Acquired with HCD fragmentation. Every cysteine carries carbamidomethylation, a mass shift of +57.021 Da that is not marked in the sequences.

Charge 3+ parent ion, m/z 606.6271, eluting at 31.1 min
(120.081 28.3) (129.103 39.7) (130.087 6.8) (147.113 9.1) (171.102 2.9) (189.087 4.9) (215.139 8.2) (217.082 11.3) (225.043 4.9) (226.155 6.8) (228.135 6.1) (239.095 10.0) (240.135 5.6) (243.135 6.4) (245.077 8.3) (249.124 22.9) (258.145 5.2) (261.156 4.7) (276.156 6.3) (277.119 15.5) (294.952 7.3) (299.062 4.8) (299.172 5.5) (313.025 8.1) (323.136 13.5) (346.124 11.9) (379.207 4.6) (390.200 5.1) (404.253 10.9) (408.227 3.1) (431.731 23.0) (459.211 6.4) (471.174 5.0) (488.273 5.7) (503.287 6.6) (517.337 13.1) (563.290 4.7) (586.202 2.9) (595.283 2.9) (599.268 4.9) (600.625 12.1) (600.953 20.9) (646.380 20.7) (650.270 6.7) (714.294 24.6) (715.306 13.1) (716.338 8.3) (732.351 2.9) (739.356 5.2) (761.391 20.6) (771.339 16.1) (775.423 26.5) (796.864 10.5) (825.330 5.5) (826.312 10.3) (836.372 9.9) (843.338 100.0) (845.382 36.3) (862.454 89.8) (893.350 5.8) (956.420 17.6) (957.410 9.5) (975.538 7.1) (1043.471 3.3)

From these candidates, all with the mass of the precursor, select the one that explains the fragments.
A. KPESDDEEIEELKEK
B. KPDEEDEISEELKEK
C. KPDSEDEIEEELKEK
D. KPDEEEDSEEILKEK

Result: B, KPDEEDEISEELKEK. A count of matched b and y ions gives 12 for A, 18 for B, 12 for C and 13 for D.

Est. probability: 99%
Peak annotations:
| m/z | ion |
|---|---|
| 147.113 | y_1 |
| 276.156 | y_2 |
| 404.253 | y_3 |
| 517.337 | y_4 |
| 646.380 | y_5 |
| 775.423 | y_6 |
| 862.454 | y_7 |
| 431.731 | y_7^2 |
| 975.538 | y_8 |
| 488.273 | y_8^2 |
| 739.356 | y_12^2 |
| 796.864 | y_13^2 |
| 845.382 | y_14^2 |
| 226.155 | b_2 |
| 599.268 | b_5 |
| 714.294 | b_6 |
| 843.338 | b_7 |
| 956.420 | b_8 |
| 129.103 | y_1-H2O |
| 130.087 | y_1-NH3 |
| 258.145 | y_2-H2O |
| 379.207 | y_6-H2O^2 |
| 825.330 | b_7-H2O |
| 826.312 | b_7-NH3 |
| 600.625 | parent-H2O^3 |
| 600.953 | parent-NH3^3 |
| 189.087 | int. SE-CO |
| 215.139 | int. EI-CO |
| 217.082 | int. SE |
| 243.135 | int. EI |
| 245.077 | int. DE |
| 346.124 | int. SEE |
| 459.211 | int. EISE |
| 471.174 | int. PDEE |
| 586.202 | int. PDEED |